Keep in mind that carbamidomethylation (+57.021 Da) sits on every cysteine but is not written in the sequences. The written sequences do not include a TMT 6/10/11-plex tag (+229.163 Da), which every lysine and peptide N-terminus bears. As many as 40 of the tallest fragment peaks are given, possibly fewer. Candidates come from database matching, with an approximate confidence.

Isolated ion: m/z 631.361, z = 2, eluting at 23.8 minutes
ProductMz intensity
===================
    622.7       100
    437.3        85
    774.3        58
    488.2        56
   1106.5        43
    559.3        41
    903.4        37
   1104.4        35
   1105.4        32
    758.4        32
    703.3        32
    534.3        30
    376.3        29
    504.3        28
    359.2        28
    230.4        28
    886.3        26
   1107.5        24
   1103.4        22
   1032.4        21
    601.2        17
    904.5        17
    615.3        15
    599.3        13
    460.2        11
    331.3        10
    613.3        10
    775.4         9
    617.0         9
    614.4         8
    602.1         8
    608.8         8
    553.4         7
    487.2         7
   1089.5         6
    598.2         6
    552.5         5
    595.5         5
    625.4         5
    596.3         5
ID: EEAAQQK (95%)
Modified residues: only the fixed ones
Protein match: Protein MON2 homolog (Mon2, Q80TL7)
Protein positions: 991-997
Organism: Mus musculus
Measured neutral mass: 1260.707 Da
Stretches of unproven order: A4-Q5
Interpreted peaks: 376.3 (y1), 504.3 (y2), 703.3 (y4), 774.3 (y5), 903.4 (y6), 488.2 (b2), 559.3 (b3), 758.4 (b5), 886.3 (b6), 487.2 (y2-NH3), 615.3 (y3-NH3), 331.3 (a1), 460.2 (a2), 359.2 (b1 or y1-NH3), 622.7 (prec-H2O++), 775.4 (y5 isotope), 904.5 (y6 isotope)

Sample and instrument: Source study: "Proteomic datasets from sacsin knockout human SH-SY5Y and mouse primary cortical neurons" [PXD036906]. The sample was sourced from Mus musculus. The proteins were cleaved with trypsin. Ion dissociation was performed by CID. Fragment masses are of low resolution, good to about 0.5 m/z.